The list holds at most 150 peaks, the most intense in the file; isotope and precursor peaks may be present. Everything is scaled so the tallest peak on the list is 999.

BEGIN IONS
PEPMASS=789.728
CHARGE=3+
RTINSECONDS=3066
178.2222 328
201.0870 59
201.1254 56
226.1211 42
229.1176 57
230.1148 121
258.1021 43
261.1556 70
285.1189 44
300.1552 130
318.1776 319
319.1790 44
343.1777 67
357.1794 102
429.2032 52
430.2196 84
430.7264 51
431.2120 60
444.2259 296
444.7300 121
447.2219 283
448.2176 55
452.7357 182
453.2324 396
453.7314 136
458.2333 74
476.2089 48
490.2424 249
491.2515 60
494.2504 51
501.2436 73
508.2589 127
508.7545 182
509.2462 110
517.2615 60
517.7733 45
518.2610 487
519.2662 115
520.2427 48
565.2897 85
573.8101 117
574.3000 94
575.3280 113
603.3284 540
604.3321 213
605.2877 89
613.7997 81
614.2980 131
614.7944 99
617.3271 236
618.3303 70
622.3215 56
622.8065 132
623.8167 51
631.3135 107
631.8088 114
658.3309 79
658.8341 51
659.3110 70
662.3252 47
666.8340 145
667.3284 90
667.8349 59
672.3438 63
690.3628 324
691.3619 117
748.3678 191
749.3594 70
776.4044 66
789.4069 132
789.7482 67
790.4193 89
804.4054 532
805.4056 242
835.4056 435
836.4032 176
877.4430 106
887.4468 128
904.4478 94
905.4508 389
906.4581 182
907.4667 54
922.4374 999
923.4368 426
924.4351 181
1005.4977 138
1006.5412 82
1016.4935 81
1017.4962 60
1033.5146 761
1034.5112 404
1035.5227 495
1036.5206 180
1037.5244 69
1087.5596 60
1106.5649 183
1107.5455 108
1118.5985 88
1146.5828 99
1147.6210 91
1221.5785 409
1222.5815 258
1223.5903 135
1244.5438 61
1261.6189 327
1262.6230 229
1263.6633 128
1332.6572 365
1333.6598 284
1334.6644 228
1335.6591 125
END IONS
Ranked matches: {"RGEFLSNTQLDALSSMVAEGNK": "99%"}
Explained intensity: 80%; Backbone bonds with an ion: 18 of 21; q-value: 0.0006; Precursor neutral mass: 2366.162 Da
Peak labels: [(201.0870, "int. AE"), (201.1254, "int. LS"), (229.1176, "int. LD"), (230.1148, "int. TQ"), (261.1556, "y(2)+"), (300.1552, "int. LDA"), (318.1776, "y(3)+"), (319.1790, "y(3)+ M+1"), (343.1777, "b(3)+"), (357.1794, "int. QLD"), (429.2032, "y(4)-H2O+"), (444.2259, "b(8)-H2O++"), (444.7300, "b(8)-H2O++ M+1"), (447.2219, "y(4)+"), (453.2324, "b(8)++"), (453.7314, "b(8)++ M+1"), (490.2424, "b(4)+"), (508.2589, "b(9)-H2O++"), (508.7545, "b(9)-NH3++"), (517.2615, "b(9)++"), (518.2610, "y(5)+"), (519.2662, "y(5)+ M+1"), (565.2897, "b(10)-NH3++"), (573.8101, "b(10)++"), (603.3284, "b(5)+"), (604.3321, "b(5)+ M+1"), (617.3271, "y(6)+"), (618.3303, "y(6)+ M+1"), (622.3215, "b(11)-H2O++"), (622.8065, "b(11)-NH3++"), (631.3135, "b(11)++"), (658.3309, "b(12)-NH3++"), (658.8341, "b(12)-NH3++ M+1"), (659.3110, "y(13)-NH3++"), (666.8340, "b(12)++"), (672.3438, "b(6)-H2O+"), (690.3628, "b(6)+"), (691.3619, "b(6)+ M+1"), (748.3678, "y(7)+"), (776.4044, "a(7)+"), (804.4054, "b(7)+"), (805.4056, "b(7)+ M+1"), (835.4056, "y(8)+"), (836.4032, "y(8)+ M+1"), (887.4468, "b(8)-H2O+"), (905.4508, "b(8)+"), (906.4581, "b(8)+ M+1"), (907.4667, "b(8)+ M+2"), (922.4374, "y(9)+"), (923.4368, "y(9)+ M+1"), (924.4351, "y(9)+ M+2"), (1016.4935, "b(9)-NH3+"), (1017.4962, "b(9)-NH3+ M+1"), (1033.5146, "b(9)+"), (1034.5112, "b(9)+ M+1"), (1035.5227, "y(10)+"), (1036.5206, "y(10)+ M+1"), (1037.5244, "y(10)+ M+2"), (1106.5649, "y(11)+"), (1118.5985, "a(10)+"), (1146.5828, "b(10)+"), (1221.5785, "y(12)+"), (1222.5815, "y(12)+ M+1"), (1223.5903, "y(12)+ M+2"), (1261.6189, "b(11)+"), (1262.6230, "b(11)+ M+1"), (1332.6572, "b(12)+"), (1333.6598, "b(12)+ M+1"), (1334.6644, "b(12)+ M+2"), (1335.6591, "b(12)+ M+3")]

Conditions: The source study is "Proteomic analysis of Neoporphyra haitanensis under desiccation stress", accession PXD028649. organism=Pyropia haitanensis. Freeze-dried thalli lysed in SDT buffer, acetone-precipitated, trypsin-digested, desalted; peptides fractionated and analysed by nano-LC (Easy-nLC 1200, PepMap C18) MS/MS on an Orbitrap Fusion Lumos; label-free quantification. The sample: material: thalli; treatment: hydrated (control). Peptides were produced with trypsin as the protease. Which instrument and fragmentation? Orbitrap Fusion Lumos and HCD.